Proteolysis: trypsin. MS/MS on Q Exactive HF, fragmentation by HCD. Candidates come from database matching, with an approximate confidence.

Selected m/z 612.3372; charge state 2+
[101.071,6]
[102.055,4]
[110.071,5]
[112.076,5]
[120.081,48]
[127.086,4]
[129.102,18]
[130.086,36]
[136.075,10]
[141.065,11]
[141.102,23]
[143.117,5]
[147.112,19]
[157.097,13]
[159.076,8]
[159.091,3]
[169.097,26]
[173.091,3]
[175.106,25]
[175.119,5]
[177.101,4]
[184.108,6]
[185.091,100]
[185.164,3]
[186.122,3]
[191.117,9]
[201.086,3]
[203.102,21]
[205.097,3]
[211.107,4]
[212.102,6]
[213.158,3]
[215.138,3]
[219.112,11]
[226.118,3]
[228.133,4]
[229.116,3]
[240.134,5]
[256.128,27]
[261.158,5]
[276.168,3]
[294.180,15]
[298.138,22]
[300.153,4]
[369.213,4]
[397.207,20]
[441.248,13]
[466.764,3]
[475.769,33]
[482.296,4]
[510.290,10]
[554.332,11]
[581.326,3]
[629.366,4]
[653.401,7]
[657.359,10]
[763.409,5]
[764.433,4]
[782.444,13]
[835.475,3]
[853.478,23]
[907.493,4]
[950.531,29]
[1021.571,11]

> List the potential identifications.
TTAPAEVLFFK (confidence 99%)

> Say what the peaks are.
185.091 (b2-H2O), 120.081 (imm F), 130.086 (y1-NH3), 475.769 (y8²⁺), 950.531 (y8), 256.128 (b3-H2O), 169.097 (int(AP)), 175.106 (a2), 141.102 (int(AP-CO)), 853.478 (y7), 298.138 (int(PAE)), 203.102 (b2), 397.207 (int(PAEV)), 147.112 (y1), 129.102 (y1-H2O), 294.180 (y2), 441.248 (y3), 782.444 (y6), 1021.571 (y9), 554.332 (y4), 510.290 (int(PAEVL)), 657.359 (int(PAEVLF)), 653.401 (y5), 261.158 (int(LF)), 240.134 (int(APA)), 300.153 (int(AEV)), 102.055 (imm E), 211.107 (int(EV-H2O)), 764.433 (y6-H2O), 229.116 (int(EV)), 276.168 (y2-H2O), 466.764 (y8-H2O²⁺), 835.475 (y7-H2O), 173.091 (int(TA)), 213.158 (int(VL)), 201.086 (int(AE)), 185.164 (int(VL-CO))

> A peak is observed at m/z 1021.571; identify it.
You are looking at y9 at m/z 1021.571, which corresponds to the last 9 residues (APAEVLFFK), charge 1+.

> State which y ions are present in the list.
y1, y2, y3, y4, y5, y6, y7, y8 and y9.

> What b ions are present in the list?
b2.